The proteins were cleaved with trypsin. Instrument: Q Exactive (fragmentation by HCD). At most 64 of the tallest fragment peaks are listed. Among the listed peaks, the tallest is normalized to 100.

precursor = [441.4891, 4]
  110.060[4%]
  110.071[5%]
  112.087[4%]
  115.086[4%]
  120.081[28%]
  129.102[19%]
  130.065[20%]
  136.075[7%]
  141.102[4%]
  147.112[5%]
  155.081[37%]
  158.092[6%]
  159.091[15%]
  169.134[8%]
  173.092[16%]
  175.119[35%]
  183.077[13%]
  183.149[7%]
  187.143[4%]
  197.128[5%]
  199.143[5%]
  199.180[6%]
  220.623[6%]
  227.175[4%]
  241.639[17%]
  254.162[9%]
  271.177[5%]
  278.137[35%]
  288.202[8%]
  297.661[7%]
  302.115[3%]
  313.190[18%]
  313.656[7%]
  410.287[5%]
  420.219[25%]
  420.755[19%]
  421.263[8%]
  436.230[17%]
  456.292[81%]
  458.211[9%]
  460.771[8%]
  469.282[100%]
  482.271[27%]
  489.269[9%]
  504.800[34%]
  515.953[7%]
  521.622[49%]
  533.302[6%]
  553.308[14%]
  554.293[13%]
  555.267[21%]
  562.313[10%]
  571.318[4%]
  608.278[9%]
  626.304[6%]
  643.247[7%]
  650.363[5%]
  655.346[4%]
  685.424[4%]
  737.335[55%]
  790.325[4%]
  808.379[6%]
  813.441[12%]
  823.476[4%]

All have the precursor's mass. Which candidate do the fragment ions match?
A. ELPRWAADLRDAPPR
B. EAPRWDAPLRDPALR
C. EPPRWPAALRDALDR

Answer: B

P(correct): 0.99
Marked peaks:
y1+ +R	175.119
y2+ +L	288.202
y4+ +PA	456.292
y5+ +D	571.318
y7++ +LR	420.755
y8++ +P	469.282
y8+++	313.190
y9++ +A	504.800
y10++ +D	562.313
y12+++ +RW	489.269
y13+++ +P	521.622
y1-NH3+	158.092
y2-NH3+	271.177
y5-H2O+	553.308
y5-NH3+	554.293
y7-NH3+	823.476
y8-NH3++	460.771
b2-H2O+	183.077
b4-H2O+	436.230
b6-H2O+	737.335
b7-H2O+	808.379
a2+	173.092
PR internal	254.162
WD internal	302.115
RWD internal	458.211
PLRD internal	482.271
PRWD internal	555.267
PRWDA internal	626.304
PLRDPA internal	650.363
immonium R-NH3	112.087
immonium W	159.091